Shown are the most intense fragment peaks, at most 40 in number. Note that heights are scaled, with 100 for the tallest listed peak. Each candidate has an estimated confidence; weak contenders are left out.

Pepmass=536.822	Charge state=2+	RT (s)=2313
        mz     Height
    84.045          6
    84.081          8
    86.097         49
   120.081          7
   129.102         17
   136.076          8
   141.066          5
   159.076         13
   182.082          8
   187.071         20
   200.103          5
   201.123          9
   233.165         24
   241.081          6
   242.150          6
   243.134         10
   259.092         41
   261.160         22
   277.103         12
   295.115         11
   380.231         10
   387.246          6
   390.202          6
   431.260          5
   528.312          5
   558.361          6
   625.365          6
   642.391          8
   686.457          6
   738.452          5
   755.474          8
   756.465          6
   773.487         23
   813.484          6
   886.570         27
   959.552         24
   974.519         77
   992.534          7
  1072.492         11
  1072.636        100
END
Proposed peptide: GEISKKVAQI
Reliability: 0.99
Formula: C47H85N13O15
Bonds covered: 5 of 9
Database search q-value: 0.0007
From protein: Pre-mRNA-splicing factor ISY1 homolog (ISY1, Q9ULR0)
Order not fixed by the main ion series: G1-E2, K6-A8, Q9-I10
What each peak is: E-H2O immonium = 84.045; K-NH3 immonium = 84.081; L/I immonium = 86.097; a2 = 159.076; b2 = 187.071; y2-H2O = 242.150; y2-NH3 = 243.134; y7 2+ = 387.246; parent-NH3 2+ = 528.312; y5 = 558.361; b6-H2O = 625.365; y6 = 686.457; y7-H2O = 755.474; y7-NH3 = 756.465; y7 = 773.487; b8 = 813.484; y8 = 886.570; parent = 1072.636

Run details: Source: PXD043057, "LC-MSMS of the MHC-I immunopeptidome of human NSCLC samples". This one is from Homo sapiens. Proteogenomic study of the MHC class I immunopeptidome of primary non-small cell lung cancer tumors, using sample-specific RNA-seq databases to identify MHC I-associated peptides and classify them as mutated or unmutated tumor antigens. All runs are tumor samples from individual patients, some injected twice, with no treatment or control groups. Sample conditions: material: lung tumor tissue; clinical group: non-small cell lung carcinoma; extract: MHC class I immunoprecipitation (W6/32), eluted peptides. The peptides under study were measured in the absence of a protease digestion step. Instrument = orbitrap.